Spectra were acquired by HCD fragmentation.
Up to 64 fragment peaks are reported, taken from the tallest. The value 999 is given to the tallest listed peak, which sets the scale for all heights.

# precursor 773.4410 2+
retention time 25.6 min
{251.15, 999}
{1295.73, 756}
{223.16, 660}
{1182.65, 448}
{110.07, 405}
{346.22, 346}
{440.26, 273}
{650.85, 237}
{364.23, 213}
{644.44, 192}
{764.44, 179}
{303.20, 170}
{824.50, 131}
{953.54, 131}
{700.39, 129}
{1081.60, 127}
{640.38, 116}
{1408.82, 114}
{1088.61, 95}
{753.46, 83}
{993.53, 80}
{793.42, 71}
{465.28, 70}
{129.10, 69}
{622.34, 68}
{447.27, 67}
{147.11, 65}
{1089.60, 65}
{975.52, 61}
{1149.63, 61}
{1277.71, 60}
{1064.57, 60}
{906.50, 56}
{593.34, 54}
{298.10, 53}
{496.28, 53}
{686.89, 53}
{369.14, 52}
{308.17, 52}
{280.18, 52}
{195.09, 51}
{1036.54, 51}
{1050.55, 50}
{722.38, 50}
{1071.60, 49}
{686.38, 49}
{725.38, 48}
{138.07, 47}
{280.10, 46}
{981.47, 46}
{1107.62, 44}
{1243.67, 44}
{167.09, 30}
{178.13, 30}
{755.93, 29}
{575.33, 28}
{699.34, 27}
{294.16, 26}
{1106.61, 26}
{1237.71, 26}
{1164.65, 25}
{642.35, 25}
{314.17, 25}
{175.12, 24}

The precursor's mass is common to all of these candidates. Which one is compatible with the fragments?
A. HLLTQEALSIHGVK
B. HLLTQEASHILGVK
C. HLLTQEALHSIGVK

Candidate A, HLLTQEALSIHGVK. Matched b and y ion counts: 24 for A, 19 for B and 21 for C.

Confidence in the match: confident
Identified fragments:
147.11 → y1
303.20 → y3
440.26 → y4
640.38 → y6
753.46 → y7
824.50 → y8
953.54 → y9
1081.60 → y10
1182.65 → y11
1295.73 → y12
1408.82 → y13
251.15 → b2
364.23 → b3
465.28 → b4
593.34 → b5
722.38 → b6
793.42 → b7
906.50 → b8
993.53 → b9
1106.61 → b10
1243.67 → b11
622.34 → b11^2+
650.85 → b12^2+
700.39 → b13^2+
129.10 → y1-18
1064.57 → y10-17
1277.71 → y12-18
346.22 → b3-18
447.27 → b4-18
575.33 → b5-18
975.52 → b9-18
1088.61 → b10-18
223.16 → a2
764.44 → prec-18^2+
167.09 → int HG-28
195.09 → int HG
294.16 → int HGV
308.17 → int IHG
314.17 → int EAL
110.07 → imm(H)